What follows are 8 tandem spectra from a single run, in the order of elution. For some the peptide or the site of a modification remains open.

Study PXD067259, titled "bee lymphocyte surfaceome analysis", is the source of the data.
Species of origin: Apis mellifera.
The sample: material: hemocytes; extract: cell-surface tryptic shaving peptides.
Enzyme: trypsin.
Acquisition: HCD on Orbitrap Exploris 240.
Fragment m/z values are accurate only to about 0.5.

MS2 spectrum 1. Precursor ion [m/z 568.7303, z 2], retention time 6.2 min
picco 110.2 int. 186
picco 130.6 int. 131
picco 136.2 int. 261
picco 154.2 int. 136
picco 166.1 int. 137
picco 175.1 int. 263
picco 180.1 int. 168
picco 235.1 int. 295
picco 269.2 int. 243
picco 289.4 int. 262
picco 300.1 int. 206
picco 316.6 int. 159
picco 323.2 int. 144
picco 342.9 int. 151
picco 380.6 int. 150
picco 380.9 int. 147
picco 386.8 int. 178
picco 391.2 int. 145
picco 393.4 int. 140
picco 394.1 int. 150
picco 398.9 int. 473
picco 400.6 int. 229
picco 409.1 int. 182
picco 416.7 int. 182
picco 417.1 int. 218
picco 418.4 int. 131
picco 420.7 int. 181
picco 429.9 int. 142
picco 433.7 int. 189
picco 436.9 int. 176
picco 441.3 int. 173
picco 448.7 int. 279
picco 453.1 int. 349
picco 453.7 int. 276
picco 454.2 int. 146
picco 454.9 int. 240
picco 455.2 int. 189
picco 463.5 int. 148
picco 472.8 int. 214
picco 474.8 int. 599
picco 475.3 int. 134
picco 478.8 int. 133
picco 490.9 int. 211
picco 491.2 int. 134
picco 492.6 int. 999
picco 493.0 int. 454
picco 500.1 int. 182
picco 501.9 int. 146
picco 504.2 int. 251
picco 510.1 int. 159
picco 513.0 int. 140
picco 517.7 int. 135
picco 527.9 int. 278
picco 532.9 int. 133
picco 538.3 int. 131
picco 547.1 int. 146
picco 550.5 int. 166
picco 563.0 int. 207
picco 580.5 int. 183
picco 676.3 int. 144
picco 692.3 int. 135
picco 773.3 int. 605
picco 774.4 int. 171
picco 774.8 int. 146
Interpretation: SM[Oxidation]EPGDEEAR (confidence 60%); another sequence or form (confidence 40%)
Matched peaks:
y1 175.1
b2 235.1
b5-H2O 500.1
y4 504.2
y6 676.3
y7 773.3
y7 13C 774.4

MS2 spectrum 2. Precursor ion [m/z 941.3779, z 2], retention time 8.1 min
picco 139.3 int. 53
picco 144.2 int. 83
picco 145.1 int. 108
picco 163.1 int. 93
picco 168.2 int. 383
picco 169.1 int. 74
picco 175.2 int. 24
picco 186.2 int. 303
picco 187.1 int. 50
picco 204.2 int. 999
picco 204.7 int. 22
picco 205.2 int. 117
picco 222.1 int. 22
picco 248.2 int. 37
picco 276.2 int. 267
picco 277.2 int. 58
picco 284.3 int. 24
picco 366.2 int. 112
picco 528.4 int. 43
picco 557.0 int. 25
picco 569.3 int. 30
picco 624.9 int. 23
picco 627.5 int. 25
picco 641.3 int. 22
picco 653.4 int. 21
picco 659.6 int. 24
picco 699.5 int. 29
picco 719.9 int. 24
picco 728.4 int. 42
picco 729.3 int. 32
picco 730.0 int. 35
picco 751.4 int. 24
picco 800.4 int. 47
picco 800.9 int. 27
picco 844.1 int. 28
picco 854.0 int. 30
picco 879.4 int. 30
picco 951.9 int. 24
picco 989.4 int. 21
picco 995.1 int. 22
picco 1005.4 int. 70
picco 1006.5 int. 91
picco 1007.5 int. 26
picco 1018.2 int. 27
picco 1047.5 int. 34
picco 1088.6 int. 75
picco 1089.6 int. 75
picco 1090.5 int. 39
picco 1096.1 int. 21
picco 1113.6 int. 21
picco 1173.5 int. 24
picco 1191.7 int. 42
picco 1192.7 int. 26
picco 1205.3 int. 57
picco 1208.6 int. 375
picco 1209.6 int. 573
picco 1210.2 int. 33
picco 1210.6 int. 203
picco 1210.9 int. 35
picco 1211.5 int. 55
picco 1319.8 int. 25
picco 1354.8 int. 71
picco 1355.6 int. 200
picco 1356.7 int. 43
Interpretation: not identified

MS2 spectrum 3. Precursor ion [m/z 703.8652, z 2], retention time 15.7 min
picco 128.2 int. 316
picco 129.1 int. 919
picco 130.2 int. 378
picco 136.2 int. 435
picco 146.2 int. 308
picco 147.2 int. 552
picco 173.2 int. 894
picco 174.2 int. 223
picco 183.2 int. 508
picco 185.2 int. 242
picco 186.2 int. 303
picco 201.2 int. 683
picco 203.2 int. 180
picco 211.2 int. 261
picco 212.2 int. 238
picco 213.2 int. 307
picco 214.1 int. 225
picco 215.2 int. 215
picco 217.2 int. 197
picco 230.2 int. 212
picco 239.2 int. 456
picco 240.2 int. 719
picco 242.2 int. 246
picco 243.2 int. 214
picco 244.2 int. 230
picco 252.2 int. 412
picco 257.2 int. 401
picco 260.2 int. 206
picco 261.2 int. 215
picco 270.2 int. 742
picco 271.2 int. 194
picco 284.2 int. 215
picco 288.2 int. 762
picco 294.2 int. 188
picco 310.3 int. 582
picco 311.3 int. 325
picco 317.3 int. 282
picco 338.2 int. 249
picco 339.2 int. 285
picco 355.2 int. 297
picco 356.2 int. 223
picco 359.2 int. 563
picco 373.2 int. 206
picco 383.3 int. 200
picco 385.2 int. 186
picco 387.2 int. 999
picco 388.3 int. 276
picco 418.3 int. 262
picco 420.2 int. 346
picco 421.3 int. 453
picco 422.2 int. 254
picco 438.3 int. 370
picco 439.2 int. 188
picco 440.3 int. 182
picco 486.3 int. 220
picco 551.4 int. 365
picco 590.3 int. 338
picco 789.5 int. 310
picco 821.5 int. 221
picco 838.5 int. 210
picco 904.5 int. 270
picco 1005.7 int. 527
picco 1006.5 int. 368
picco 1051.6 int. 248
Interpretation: QQVTENGVIQYK (confidence 98%)
Monoisotopic mass: 1405.7201 Da
Protein match: Nucleolar protein 6 (LOC551689, A0A7M7IXZ8)
Matched peaks:
y1-H2O 129.1
imm. Y 136.2
y1 147.2
b2-H2O 239.2
b2-NH3 240.2
b2 257.2
y2 310.3
b3-H2O 338.2
b3-NH3 339.2
y3-H2O 420.2
y3 438.3
y4 551.4
y7 821.5
b8-H2O 838.5
y9 1051.6

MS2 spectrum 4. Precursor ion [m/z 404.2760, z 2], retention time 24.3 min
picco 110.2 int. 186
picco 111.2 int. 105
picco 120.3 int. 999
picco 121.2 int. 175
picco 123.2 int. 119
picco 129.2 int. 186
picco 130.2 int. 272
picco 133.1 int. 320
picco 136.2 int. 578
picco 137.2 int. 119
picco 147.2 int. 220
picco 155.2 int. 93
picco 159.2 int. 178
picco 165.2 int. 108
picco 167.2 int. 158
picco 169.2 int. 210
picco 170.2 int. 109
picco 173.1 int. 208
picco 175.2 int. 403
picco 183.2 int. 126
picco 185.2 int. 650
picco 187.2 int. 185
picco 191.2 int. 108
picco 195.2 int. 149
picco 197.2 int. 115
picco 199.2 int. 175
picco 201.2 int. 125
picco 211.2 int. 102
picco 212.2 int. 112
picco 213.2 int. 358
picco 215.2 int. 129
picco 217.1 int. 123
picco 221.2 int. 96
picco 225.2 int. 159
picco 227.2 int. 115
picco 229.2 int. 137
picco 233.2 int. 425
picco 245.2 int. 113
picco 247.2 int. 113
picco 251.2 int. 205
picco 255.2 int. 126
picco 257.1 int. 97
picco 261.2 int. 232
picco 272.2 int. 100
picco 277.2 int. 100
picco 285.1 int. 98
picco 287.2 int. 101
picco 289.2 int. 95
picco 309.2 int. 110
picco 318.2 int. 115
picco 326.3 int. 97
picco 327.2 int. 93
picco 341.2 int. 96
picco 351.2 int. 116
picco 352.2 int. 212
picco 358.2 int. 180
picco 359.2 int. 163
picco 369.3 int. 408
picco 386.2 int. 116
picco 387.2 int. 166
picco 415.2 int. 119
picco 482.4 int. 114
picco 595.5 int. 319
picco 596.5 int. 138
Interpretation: IVLIPPR (confidence 75%); another sequence or form (confidence 25%)
Matched peaks:
y1 175.2
a2 185.2
b2-H2O 195.2
b2 213.2
y2 272.2
b3 326.3
y3 369.3
y4 482.4
y5 595.5
y5 13C 596.5

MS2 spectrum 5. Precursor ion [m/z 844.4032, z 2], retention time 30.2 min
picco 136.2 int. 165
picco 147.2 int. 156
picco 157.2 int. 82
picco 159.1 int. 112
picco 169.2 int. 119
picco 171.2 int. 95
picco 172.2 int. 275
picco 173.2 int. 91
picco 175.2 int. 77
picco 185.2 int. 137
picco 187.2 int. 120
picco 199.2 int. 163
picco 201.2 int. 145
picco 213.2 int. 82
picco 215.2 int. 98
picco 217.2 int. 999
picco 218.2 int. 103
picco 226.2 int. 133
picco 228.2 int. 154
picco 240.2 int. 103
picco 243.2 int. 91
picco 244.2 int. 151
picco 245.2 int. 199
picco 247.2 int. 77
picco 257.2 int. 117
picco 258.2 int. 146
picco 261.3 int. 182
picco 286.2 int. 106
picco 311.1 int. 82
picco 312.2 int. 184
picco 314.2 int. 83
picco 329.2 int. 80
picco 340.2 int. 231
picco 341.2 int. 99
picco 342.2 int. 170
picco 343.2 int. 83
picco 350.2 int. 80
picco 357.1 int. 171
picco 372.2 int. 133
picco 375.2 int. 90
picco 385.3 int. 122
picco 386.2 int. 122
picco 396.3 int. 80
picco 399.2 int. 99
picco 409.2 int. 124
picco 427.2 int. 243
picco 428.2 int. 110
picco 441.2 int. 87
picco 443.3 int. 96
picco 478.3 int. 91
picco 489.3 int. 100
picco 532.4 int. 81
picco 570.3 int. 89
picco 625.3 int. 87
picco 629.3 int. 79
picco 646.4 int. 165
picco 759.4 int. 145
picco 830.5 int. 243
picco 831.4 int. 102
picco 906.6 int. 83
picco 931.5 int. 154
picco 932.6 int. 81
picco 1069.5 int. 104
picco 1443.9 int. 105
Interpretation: MISTGEYFLNEQQK (confidence 99%)
Monoisotopic mass: 1686.7923 Da
Protein match: KRR1 small subunit processome component (102654312, A0A7M7GPY2)
Matched peaks:
imm. Y 136.2
y1 147.2
a2 217.2
b2 245.2
y2-H2O 257.2
y2-NH3 258.2
b3-H2O 314.2
y3-H2O 385.3
y3-NH3 386.2
y4 532.4
y5-NH3 629.3
y5 646.4
y6 759.4
y7 906.6
y8 1069.5
y12 1443.9

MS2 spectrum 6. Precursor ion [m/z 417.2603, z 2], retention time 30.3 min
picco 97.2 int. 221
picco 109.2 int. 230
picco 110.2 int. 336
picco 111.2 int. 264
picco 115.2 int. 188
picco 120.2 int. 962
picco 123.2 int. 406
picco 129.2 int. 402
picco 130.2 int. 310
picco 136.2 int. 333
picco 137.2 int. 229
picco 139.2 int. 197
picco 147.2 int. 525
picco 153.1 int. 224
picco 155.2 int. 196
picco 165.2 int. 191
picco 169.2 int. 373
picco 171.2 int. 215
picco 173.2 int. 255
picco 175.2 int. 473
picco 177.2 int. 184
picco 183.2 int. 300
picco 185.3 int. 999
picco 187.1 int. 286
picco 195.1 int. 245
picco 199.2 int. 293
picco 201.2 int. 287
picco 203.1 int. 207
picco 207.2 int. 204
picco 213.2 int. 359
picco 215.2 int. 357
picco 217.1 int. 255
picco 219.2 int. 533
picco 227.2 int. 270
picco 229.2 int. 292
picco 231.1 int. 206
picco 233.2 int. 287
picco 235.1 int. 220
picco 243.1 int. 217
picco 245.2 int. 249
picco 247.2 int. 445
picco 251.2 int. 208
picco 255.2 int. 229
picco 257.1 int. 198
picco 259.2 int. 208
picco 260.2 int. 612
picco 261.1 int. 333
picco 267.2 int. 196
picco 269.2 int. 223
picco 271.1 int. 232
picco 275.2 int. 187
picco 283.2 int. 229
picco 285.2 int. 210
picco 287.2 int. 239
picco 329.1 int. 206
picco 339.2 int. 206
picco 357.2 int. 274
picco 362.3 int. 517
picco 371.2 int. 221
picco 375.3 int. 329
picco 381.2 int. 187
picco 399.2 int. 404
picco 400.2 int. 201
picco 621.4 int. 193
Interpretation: VIFVDLK (confidence 45%); another sequence or form (confidence 55%)
Matched peaks:
imm. F 120.2
y1-H2O 129.2
y1 147.2
a2 185.3
b2-H2O 195.1
b2 213.2
y2 260.2
y3 375.3
y5 621.4

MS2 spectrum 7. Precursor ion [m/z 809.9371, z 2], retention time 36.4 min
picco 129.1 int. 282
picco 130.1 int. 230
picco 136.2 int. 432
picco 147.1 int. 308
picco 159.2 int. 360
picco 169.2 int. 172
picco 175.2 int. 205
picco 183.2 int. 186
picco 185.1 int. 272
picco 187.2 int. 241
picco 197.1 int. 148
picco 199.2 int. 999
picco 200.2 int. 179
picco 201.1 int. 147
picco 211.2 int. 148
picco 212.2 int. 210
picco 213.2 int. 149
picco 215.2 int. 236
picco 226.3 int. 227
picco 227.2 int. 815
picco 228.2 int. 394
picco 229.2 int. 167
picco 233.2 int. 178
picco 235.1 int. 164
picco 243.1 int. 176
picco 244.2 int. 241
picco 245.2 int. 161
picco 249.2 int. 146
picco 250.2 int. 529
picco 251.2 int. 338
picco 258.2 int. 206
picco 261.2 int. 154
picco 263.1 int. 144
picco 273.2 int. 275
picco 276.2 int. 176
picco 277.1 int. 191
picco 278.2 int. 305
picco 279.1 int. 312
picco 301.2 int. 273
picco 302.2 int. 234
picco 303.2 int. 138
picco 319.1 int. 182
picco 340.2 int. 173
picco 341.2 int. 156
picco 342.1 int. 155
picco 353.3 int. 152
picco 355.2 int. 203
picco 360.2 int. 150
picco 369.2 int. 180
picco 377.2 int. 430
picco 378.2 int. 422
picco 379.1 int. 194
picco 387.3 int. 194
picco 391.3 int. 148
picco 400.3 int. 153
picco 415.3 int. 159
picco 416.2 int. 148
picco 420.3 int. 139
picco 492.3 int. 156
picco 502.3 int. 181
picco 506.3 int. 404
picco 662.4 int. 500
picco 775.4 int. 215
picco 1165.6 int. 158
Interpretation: IIVQNEFLGVTEEK (confidence 95%)
Monoisotopic mass: 1617.8614 Da
Protein match: CLK4-associating serine/arginine rich protein (725528, A0A7M7FZK4)
Matched peaks:
y1-H2O 129.1
y1 147.1
a2 199.2
b2 227.2
y2 276.2
y4 506.3
y6 662.4
y7 775.4
y10 1165.6

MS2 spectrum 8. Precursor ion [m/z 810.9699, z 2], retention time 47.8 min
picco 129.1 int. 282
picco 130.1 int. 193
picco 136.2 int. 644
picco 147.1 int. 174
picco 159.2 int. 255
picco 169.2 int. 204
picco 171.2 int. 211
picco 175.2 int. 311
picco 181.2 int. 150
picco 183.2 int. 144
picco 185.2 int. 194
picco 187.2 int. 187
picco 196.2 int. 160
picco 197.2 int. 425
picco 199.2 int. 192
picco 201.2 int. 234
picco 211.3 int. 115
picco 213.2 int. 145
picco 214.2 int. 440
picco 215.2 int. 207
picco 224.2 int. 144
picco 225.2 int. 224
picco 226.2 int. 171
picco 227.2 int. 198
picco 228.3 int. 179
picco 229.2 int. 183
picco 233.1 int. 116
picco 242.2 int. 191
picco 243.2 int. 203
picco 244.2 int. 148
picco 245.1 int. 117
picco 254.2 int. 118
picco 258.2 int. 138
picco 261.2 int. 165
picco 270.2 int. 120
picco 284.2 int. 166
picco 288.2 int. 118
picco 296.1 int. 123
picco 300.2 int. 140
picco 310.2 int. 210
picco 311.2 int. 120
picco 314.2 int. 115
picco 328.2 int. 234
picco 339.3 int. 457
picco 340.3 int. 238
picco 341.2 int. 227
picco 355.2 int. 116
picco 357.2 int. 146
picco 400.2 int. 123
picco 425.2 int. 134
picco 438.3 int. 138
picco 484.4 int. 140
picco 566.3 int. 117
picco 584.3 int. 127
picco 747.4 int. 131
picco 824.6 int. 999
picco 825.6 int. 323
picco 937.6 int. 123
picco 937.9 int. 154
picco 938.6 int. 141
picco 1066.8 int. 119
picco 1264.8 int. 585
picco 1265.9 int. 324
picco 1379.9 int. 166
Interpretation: QIDPTEIPIQVIVR (confidence 95%)
Monoisotopic mass: 1619.9247 Da
Protein match: Protein mini spindles isoform X1 (LOC409359, A0A7M7R580)
Matched peaks:
y1 175.2
a2 214.2
b2-H2O 224.2
b2-NH3 225.2
b2 242.2
b3-H2O 339.3
b3 357.2
y7 824.6
y7 13C 825.6
y8 937.9
y9 1066.8
y11 1264.8
y11 13C 1265.9
y12 1379.9